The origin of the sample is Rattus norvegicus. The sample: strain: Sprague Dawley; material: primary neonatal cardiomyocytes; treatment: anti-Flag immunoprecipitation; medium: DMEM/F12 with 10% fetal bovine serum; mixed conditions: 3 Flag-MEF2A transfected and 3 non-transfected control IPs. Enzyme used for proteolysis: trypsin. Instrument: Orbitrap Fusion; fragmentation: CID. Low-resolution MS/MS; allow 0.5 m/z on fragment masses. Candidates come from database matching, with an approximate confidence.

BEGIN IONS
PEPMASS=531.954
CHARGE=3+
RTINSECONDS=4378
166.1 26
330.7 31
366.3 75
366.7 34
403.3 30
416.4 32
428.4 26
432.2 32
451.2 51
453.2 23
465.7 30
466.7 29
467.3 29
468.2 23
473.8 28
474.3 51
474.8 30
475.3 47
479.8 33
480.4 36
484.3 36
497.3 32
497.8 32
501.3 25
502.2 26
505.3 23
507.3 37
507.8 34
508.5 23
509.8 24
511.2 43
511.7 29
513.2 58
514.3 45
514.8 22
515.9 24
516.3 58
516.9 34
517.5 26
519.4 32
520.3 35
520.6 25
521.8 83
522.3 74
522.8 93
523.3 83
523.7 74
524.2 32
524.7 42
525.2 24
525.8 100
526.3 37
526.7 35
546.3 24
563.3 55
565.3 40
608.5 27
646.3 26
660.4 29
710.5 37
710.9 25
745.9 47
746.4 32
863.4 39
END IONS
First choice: (itraq8)-IQNAGGSVM(ox)IQR
Probability: 0.99
Other contenders: none
Mods: an iTRAQ 8-plex tag on the N-terminus and oxidation on M9
Intensity explained: 15%
Cleavages seen: 7 of 11
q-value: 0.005
Neutral mass: 1592.840 Da
Order not shown by the fragments: I1-Q2, G5-V8
Marked peaks: y3 (416.4), y8(2+) (432.2), b8(2+) (516.3), parent-18(3+) (526.3), b2 (546.3), y4 (563.3), b10(2+) (646.3), b3 (660.4), b11(2+) (710.5), y8 (863.4)